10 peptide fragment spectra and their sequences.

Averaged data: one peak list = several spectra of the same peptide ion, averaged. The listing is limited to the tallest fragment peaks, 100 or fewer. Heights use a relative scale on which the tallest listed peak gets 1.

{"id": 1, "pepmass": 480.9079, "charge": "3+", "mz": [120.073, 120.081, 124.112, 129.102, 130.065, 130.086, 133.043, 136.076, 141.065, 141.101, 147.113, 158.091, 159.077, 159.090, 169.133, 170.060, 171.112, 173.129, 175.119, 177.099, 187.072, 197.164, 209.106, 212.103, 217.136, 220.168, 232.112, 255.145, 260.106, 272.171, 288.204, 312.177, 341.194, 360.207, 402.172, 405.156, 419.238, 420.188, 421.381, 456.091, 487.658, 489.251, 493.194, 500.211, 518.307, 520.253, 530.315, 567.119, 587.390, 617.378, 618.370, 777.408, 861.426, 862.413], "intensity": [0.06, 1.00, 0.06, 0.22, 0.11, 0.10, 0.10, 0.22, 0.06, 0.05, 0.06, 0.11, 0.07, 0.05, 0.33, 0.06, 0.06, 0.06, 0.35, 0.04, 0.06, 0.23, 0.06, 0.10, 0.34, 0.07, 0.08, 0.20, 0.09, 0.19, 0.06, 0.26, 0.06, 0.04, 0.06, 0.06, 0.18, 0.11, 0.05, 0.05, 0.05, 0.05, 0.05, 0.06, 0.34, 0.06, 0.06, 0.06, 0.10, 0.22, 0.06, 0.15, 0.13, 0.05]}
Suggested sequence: FGTNPFC[Carbamidomethyl]VVFPR
Estimated probability: 0.99
Marked peaks:
* 120.081 = imm F
* 133.043 = imm C(cam)
* 141.065 = internal GT-H2O
* 158.091 = y1-NH3
* 159.077 = internal GT
* 175.119 = y1
* 177.099 = a2
* 212.103 = internal NP
* 232.112 = internal C[Carbamidomethyl]V-CO
* 255.145 = y2-NH3
* 260.106 = internal C[Carbamidomethyl]V
* 272.171 = y2
* 402.172 = b4-H2O
* 405.156 = internal PFC[Carbamidomethyl]
* 419.238 = y3
* 420.188 = b4
* 500.211 = b5-NH3
* 518.307 = y4
* 617.378 = y5
* 618.370 = y5 iso1
* 777.408 = y6

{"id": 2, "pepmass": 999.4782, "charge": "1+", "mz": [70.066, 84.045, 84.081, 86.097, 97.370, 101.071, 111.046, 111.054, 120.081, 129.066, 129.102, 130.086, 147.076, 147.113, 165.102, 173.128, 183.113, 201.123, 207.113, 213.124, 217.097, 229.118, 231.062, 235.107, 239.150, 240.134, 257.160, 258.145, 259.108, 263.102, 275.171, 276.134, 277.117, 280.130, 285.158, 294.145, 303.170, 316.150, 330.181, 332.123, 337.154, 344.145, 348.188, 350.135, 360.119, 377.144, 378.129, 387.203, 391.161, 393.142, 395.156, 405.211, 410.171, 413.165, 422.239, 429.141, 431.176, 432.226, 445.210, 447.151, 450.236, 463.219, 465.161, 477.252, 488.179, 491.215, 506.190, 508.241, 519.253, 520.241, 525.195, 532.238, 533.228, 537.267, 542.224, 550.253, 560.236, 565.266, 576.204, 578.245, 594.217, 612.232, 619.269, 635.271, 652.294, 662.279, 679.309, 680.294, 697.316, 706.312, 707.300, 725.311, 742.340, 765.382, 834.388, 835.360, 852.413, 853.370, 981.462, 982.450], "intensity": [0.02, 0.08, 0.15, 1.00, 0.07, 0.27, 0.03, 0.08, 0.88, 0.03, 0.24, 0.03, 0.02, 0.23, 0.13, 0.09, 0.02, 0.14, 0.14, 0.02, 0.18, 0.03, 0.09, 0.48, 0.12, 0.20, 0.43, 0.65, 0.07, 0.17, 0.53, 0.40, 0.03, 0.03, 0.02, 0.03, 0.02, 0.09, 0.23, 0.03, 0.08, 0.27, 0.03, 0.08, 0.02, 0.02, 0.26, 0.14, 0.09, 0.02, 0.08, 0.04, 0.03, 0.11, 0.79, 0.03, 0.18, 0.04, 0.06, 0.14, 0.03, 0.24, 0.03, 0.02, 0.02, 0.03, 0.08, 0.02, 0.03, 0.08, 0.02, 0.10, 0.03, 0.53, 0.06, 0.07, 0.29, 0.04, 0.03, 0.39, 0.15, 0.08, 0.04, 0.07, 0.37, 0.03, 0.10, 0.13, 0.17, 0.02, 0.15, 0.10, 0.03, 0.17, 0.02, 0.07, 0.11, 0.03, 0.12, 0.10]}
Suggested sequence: FSIDDFQK
Estimated probability: 0.99
Marked peaks:
* 84.045 = imm Q-NH3
* 84.081 = imm K-NH3
* 86.097 = imm L/I
* 101.071 = imm Q
* 120.081 = imm F
* 129.102 = y1-H2O
* 147.113 = y1
* 173.128 = internal SI-CO
* 183.113 = internal SI-H2O
* 201.123 = internal SI
* 207.113 = a2
* 229.118 = internal ID
* 231.062 = internal DD
* 235.107 = b2
* 257.160 = y2-H2O
* 263.102 = internal DF
* 275.171 = y2
* 276.134 = internal FQ
* 316.150 = internal SID
* 344.145 = internal IDD
* 348.188 = b3
* 378.129 = internal DDF
* 391.161 = internal DFQ
* 422.239 = y3
* 431.176 = internal SIDD
* 445.210 = b4-H2O
* 463.219 = b4
* 491.215 = internal IDDF
* 506.190 = internal DDFQ
* 519.253 = y4-H2O
* 520.241 = y4-NH3
* 537.267 = y4
* 550.253 = a5
* 560.236 = b5-H2O
* 578.245 = b5
* 635.271 = y5-NH3
* 652.294 = y5
* 697.316 = a6
* 707.300 = b6-H2O
* 725.311 = b6
* 765.382 = y6
* 834.388 = y7-H2O
* 835.360 = b7-H2O
* 852.413 = y7
* 853.370 = b7
* 981.462 = prec-H2O
* 982.450 = prec-NH3

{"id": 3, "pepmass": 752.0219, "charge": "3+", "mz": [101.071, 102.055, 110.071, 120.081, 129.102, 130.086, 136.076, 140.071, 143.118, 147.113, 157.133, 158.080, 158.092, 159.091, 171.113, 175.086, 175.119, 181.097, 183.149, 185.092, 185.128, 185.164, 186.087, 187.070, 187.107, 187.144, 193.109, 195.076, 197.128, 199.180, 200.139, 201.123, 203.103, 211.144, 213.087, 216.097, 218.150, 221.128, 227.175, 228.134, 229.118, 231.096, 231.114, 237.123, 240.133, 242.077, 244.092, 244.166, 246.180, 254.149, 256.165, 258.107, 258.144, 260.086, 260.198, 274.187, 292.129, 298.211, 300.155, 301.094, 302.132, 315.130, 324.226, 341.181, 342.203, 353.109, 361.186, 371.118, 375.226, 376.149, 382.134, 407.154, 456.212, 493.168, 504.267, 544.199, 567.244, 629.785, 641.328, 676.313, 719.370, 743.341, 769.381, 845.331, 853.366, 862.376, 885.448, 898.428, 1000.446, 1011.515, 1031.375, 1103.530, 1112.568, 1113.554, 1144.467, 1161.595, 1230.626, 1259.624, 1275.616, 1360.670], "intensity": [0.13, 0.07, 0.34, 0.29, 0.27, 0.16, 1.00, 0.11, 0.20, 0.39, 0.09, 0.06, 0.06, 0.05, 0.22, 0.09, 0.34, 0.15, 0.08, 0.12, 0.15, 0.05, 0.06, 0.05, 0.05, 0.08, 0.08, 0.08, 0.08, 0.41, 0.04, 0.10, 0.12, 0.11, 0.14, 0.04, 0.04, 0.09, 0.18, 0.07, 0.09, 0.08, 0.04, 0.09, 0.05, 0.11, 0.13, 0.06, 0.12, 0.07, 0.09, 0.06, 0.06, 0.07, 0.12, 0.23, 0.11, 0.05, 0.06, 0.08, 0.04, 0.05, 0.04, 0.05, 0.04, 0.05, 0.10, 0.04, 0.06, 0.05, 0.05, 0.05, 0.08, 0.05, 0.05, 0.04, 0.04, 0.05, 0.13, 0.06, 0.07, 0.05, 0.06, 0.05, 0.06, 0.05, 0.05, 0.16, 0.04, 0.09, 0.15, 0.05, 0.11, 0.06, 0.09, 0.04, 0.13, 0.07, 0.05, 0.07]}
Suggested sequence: ETYQDSGLTFTIEQHEDLK
Estimated probability: 0.99
Marked peaks:
* 101.071 = imm Q
* 102.055 = a1
* 110.071 = imm H
* 120.081 = imm F
* 129.102 = y1-H2O
* 130.086 = y1-NH3
* 136.076 = imm Y
* 147.113 = y1
* 203.103 = a2
* 213.087 = b2-H2O
* 231.096 = b2
* 240.133 = internal SGL-H2O
* 242.077 = internal DSG-H2O
* 258.144 = internal SGL
* 260.086 = internal DSG
* 260.198 = y2
* 375.226 = y3
* 376.149 = b3-H2O
* 382.134 = internal HED
* 407.154 = internal YQD
* 504.267 = y4
* 641.328 = y5
* 769.381 = y6
* 898.428 = y7
* 1011.515 = y8
* 1112.568 = y9
* 1113.554 = y9 iso1
* 1259.624 = y10
* 1360.670 = y11

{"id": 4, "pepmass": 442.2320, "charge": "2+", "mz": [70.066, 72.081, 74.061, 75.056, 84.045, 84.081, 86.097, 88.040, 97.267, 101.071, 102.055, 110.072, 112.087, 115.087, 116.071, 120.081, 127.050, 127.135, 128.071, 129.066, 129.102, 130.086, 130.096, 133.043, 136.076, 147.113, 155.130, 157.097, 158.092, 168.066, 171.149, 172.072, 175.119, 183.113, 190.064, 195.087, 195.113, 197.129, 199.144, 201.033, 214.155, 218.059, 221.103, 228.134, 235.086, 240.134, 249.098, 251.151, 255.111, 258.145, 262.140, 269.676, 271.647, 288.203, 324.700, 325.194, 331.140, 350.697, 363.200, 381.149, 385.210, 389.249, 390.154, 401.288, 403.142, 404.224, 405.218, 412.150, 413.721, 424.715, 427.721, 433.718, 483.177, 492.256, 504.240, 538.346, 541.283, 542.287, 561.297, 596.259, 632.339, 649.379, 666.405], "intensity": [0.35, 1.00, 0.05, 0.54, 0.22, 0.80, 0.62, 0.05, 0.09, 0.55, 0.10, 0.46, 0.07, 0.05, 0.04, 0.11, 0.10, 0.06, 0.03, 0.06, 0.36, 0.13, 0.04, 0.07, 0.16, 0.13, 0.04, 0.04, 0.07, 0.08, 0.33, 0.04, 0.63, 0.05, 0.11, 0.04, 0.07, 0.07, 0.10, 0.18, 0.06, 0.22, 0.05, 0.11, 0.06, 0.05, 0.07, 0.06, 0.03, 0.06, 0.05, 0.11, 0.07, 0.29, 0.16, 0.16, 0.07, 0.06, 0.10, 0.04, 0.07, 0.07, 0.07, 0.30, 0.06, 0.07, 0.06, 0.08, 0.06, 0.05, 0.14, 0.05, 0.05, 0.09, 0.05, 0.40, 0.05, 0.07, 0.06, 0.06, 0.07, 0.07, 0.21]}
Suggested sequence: GC[Carbamidomethyl]QHLLR
Estimated probability: 0.99
Marked peaks:
* 84.045 = imm Q-NH3
* 86.097 = imm L/I
* 101.071 = imm Q
* 110.072 = imm H
* 112.087 = imm R-NH3
* 133.043 = imm C(cam)
* 158.092 = y1-NH3
* 175.119 = y1
* 190.064 = a2
* 218.059 = b2
* 269.676 = y4++
* 288.203 = y2
* 325.194 = y5-NH3++
* 401.288 = y3
* 413.721 = y6++
* 433.718 = prec-NH3++
* 483.177 = b4
* 538.346 = y4
* 596.259 = b5
* 649.379 = y5-NH3
* 666.405 = y5

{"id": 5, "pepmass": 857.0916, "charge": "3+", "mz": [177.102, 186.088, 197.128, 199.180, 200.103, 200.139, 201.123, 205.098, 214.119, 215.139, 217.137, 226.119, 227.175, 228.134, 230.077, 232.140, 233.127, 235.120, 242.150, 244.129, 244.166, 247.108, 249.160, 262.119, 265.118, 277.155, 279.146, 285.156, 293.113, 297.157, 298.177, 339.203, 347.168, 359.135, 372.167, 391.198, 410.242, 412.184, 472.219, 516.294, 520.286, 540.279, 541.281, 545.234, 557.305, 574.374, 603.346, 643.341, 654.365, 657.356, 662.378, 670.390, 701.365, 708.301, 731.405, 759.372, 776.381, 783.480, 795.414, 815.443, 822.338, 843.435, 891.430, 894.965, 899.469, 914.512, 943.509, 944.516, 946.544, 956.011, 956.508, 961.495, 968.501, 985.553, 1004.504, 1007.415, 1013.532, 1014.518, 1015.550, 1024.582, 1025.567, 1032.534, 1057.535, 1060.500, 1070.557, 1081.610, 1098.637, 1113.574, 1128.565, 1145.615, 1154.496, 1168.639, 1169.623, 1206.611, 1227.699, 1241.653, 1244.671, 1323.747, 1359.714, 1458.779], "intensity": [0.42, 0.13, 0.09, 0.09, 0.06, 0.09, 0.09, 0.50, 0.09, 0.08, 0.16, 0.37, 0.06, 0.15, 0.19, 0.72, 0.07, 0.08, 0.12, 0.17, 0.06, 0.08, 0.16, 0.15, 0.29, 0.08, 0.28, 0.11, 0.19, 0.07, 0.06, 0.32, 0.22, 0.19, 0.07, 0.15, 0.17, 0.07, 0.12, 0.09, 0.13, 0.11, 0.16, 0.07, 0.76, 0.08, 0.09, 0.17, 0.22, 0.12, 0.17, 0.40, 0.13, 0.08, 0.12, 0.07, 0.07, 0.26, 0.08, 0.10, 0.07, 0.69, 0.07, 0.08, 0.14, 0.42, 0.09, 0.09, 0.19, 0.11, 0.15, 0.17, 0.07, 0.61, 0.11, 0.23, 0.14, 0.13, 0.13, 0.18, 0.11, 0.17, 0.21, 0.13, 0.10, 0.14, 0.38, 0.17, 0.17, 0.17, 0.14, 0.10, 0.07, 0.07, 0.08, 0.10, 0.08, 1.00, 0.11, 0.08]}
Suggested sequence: EYINNFAQMVDVLAGKQEESGVK
Estimated probability: 0.90
Marked peaks:
* 265.118 = a2
* 293.113 = b2
* 776.381 = y7
* 795.414 = y15++
* 894.965 = y17++
* 961.495 = y9
* 968.501 = y18++
* 1014.518 = y10-H2O
* 1032.534 = y10
* 1145.615 = y11
* 1244.671 = y12
* 1359.714 = y13
* 1458.779 = y14

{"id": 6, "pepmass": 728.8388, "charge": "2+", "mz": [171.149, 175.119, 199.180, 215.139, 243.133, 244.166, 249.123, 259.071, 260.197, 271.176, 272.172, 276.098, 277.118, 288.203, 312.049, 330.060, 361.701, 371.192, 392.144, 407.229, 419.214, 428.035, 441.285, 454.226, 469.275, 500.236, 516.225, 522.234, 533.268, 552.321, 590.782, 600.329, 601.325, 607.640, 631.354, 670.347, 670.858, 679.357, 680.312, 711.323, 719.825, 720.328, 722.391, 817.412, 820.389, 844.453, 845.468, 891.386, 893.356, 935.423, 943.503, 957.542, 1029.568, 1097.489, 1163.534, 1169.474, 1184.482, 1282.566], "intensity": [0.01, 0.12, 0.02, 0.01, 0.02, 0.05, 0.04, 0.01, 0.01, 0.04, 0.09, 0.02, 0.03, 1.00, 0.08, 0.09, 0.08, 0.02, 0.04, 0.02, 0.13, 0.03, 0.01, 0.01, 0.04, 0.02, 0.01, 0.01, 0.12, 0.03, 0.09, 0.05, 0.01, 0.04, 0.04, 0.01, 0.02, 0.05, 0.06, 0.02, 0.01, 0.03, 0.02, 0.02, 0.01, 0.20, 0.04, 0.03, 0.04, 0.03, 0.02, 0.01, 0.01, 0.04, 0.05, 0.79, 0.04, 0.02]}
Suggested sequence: FEDLDDRYDLR
Estimated probability: 0.99
Marked peaks:
* 175.119 = y1
* 249.123 = a2
* 271.176 = y2-NH3
* 277.118 = b2
* 288.203 = y2
* 361.701 = y5++
* 392.144 = b3
* 419.214 = y6++
* 533.268 = y8++
* 590.782 = y9++
* 720.328 = prec-NH3++
* 722.391 = y5
* 820.389 = y6-NH3
* 891.386 = b7
* 935.423 = y7-NH3
* 1163.534 = y9-NH3
* 1169.474 = b9
* 1282.566 = b10

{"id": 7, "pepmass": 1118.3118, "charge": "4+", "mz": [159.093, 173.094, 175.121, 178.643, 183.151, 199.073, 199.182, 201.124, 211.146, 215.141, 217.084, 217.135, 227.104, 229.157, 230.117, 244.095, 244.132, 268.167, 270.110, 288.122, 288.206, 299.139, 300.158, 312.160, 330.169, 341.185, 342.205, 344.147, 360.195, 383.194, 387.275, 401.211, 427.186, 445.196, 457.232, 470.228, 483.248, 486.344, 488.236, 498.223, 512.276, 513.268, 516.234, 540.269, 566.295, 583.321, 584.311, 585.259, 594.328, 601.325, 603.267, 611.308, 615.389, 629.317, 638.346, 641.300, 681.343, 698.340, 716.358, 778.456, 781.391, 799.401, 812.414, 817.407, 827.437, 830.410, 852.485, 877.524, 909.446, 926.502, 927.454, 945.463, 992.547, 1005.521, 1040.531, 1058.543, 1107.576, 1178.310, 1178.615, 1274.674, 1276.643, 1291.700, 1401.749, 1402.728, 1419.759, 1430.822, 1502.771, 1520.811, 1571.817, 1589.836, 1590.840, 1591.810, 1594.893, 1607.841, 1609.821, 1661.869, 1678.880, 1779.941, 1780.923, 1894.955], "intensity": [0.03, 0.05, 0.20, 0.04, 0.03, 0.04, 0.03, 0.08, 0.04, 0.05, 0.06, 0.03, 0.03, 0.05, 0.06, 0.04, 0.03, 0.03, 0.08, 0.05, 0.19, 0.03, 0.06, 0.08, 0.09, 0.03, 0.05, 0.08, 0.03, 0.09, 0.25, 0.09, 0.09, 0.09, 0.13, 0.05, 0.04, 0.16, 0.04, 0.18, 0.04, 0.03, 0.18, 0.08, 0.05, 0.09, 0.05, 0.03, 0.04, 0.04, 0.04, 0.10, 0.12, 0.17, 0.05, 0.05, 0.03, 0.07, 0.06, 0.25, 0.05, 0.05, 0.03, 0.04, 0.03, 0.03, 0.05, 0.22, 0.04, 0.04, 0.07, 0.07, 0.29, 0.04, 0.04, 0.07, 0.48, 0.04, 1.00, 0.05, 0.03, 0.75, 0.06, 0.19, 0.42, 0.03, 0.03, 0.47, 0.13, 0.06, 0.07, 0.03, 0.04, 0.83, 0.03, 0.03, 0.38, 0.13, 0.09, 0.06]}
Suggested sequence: FEAPNAPHVFQKDWQPEVKLDLDTASSQLADDVYEVVLR
Estimated probability: 0.90
Marked peaks:
* 159.093 = imm W
* 173.094 = internal TA
* 175.121 = y1
* 199.073 = internal DT-H2O
* 217.084 = internal DT
* 227.104 = internal PE
* 244.132 = internal KD
* 270.110 = internal DTA-H2O
* 288.122 = internal DTA
* 288.206 = y2
* 300.158 = internal LAD
* 312.160 = internal LDT-H2O
* 330.169 = internal LDT
* 342.205 = internal LDL
* 344.147 = internal DLD
* 387.275 = y3
* 401.211 = internal LDTA
* 445.196 = internal DLDT
* 457.232 = internal LDLD
* 486.344 = y4
* 615.389 = y5
* 778.456 = y6
* 877.524 = y7
* 945.463 = b9-H2O
* 992.547 = y8
* 1107.576 = y9
* 1178.615 = y10
* 1274.674 = y11-NH3
* 1291.700 = y11
* 1401.749 = y12-H2O
* 1402.728 = y12-NH3
* 1419.759 = y12
* 1607.841 = y28-H2O++

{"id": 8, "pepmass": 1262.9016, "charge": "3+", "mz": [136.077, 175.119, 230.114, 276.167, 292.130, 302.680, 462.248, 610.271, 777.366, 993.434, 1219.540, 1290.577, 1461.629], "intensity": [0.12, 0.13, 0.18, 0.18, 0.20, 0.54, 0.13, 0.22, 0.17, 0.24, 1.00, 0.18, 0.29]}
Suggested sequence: GETQVTDQLTGYGQWEYQIQGNAPESENNSWTR
Estimated probability: 0.90
Marked peaks:
* 136.077 = imm Y
* 175.119 = y1
* 230.114 = internal TQ
* 276.167 = y2
* 292.130 = internal YQ
* 462.248 = y3
* 610.271 = y10++
* 777.366 = y6
* 993.434 = y8
* 1219.540 = y10
* 1290.577 = y11
* 1461.629 = y13

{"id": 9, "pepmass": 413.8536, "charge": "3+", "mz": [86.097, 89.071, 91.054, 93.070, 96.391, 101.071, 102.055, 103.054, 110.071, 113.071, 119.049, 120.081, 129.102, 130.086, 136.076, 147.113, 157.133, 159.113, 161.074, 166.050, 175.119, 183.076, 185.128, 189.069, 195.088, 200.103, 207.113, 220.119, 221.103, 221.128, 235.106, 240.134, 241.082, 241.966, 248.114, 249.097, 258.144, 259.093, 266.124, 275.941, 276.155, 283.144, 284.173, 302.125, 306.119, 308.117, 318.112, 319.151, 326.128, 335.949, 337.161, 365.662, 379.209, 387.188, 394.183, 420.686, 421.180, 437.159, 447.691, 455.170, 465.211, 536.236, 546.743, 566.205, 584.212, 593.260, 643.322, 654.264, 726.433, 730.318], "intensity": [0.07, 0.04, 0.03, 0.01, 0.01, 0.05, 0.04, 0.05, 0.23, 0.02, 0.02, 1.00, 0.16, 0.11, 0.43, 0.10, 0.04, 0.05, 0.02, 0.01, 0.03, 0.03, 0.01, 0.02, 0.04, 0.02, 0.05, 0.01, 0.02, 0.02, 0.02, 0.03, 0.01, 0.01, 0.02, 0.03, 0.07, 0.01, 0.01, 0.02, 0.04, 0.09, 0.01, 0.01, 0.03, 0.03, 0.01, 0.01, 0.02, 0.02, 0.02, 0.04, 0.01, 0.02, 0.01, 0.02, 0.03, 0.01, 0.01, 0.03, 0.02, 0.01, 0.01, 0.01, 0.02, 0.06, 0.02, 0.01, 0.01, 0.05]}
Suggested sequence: FYAQHGMEEK
Estimated probability: 0.99
Marked peaks:
* 101.071 = imm Q
* 102.055 = imm E
* 110.071 = imm H
* 120.081 = imm F
* 129.102 = y1-H2O
* 130.086 = y1-NH3
* 136.076 = imm Y
* 147.113 = y1
* 161.074 = internal GM-CO
* 189.069 = internal GM
* 195.088 = internal HG
* 200.103 = internal AQ
* 207.113 = internal YA-CO
* 235.106 = internal YA
* 241.082 = internal EE-H2O
* 258.144 = y2-H2O
* 259.093 = internal EE
* 266.124 = internal QH
* 276.155 = y2
* 283.144 = a2
* 318.112 = internal GME
* 326.128 = internal HGM
* 337.161 = internal AQH
* 365.662 = y6++
* 387.188 = y3-H2O
* 394.183 = internal AQHG
* 420.686 = y7-H2O++
* 421.180 = y7-NH3++
* 455.170 = internal HGME
* 465.211 = y8++
* 536.236 = y4
* 546.743 = y9++
* 593.260 = y5
* 730.318 = y6

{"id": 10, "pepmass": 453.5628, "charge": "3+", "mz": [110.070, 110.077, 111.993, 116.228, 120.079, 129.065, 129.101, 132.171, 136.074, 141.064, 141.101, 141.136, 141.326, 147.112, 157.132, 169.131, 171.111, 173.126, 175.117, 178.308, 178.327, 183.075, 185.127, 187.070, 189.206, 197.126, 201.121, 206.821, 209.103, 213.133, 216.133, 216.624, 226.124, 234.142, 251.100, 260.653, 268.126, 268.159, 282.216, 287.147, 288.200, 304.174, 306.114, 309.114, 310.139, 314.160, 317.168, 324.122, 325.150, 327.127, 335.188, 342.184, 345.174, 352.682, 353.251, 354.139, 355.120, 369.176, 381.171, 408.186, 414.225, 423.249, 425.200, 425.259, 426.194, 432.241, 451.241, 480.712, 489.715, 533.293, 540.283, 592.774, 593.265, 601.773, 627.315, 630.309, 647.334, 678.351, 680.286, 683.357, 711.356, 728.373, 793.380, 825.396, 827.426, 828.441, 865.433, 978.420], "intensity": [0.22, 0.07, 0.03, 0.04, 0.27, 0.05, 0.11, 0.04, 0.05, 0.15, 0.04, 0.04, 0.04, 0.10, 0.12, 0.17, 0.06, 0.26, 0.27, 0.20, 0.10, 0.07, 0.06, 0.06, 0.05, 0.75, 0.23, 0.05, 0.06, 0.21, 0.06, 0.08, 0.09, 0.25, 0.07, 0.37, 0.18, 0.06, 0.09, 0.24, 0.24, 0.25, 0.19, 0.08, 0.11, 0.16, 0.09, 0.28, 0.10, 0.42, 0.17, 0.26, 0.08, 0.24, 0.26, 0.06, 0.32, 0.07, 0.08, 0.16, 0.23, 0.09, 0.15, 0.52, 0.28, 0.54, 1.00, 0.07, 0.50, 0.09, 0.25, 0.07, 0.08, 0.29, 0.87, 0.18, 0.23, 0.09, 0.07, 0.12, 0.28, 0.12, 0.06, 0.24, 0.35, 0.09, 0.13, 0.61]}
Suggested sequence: FRFPYN[Deamidated]TPTSK
Estimated probability: 0.99
Marked peaks:
* 120.079 = imm F
* 129.101 = y1-H2O
* 136.074 = imm Y
* 147.112 = y1
* 216.133 = y2-H2O
* 216.624 = y4++
* 226.124 = b3++
* 234.142 = y2
* 287.147 = b2-NH3
* 304.174 = b2
* 335.188 = y3
* 408.186 = internal FPY
* 414.225 = y4-H2O
* 423.249 = a3
* 432.241 = y4
* 451.241 = b3
* 533.293 = y5
* 630.309 = y6-H2O
* 683.357 = a5
* 711.356 = b5

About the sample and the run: The sample was sourced from Escherichia coli. Fragment ions were generated by HCD.